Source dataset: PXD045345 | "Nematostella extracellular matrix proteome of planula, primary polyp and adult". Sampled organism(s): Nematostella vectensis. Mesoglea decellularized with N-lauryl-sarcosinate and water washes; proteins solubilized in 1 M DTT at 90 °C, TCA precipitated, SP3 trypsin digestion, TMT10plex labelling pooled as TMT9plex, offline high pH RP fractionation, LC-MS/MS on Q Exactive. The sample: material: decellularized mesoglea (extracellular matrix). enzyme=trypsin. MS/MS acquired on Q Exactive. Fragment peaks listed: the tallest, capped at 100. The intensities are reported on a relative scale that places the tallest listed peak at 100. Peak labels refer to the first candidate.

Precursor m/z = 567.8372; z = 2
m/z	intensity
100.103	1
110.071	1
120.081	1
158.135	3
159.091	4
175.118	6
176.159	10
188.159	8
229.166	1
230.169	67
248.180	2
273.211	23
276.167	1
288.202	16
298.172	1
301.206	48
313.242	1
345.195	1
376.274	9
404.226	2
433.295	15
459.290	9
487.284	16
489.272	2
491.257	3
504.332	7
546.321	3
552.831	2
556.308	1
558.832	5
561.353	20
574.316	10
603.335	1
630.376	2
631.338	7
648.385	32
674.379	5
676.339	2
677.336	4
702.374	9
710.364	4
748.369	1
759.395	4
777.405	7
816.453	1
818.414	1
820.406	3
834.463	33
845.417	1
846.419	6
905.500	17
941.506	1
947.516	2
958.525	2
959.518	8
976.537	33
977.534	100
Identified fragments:
mz,ion
230.169,whole tag
301.206,b1
834.463,y6
648.385,y5
273.211,a1
561.353,y4
487.284,b2
433.295,y2
574.316,b3
376.274,y1
702.374,b5
459.290,a2
504.332,y3
631.338,b4
558.832,prec-18^2
674.379,a5
759.395,b6
159.091,W immonium
546.321,a3
630.376,y5-18
816.453,y6-18
556.308,b3-18
Peptide: (tmt)-AWSGAGK(tmt)
ID confidence: 99%
Formula: C46[13C]8H85N11[15N]2O13 | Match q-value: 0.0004 | From protein: Gelsolin-like domain-containing protein (NEMVEDRAFT_v1g177729, A7RGU9) | Location: 38-44 | Species: Nematostella vectensis